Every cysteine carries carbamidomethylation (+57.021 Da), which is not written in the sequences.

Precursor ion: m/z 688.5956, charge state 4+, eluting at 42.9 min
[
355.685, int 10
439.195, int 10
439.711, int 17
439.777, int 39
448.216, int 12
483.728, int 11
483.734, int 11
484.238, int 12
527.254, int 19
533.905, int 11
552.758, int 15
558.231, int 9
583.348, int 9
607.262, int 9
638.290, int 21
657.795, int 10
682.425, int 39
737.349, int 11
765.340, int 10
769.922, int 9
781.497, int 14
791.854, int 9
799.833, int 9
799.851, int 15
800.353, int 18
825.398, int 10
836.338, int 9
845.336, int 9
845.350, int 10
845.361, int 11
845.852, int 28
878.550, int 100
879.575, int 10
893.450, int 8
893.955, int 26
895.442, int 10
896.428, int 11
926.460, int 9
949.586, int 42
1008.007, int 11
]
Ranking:
* KGEHDAVSAASCTTNCLAPVVSVLHK (very high)
PTMs: only the fixed ones
Theoretical neutral mass: 2750.3480 Da
Precursor mass error: +1.9 ppm
Matched intensity: 66%
Bonds covered: 14 of 25
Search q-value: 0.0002
Observed mass: 2750.353 Da
Order not fixed by the main ion series: K1-A6, S8-A9, T14-N15, S22-K26
Marked peaks:
878.550 → y8
949.586 → y9
682.425 → y6
439.777 → y8^2+
638.290 → b6
527.254 → b11^2+
439.711 → b9-NH3^2+
781.497 → y7
448.216 → b9^2+
484.238 → b10^2+ 13C
483.734 → b10^2+
1008.007 → y19^2+
737.349 → b7
657.795 → b13^2+
895.442 → b9
845.350 → b16^2+
765.340 → b15^2+
836.338 → b16-H2O^2+
769.922 → y14^2+
583.348 → y5
607.262 → b12^2+
893.450 → y16^2+

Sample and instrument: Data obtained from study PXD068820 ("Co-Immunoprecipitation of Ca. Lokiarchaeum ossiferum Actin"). Source species: Candidatus Lokiarchaeum ossiferum. Sample conditions: material: formaldehyde-crosslinked cell lysate; treatment: IgG beads (control); extract: immunoprecipitation, on-bead digest. Proteolytic enzyme: trypsin. Which instrument? timsTOF HT.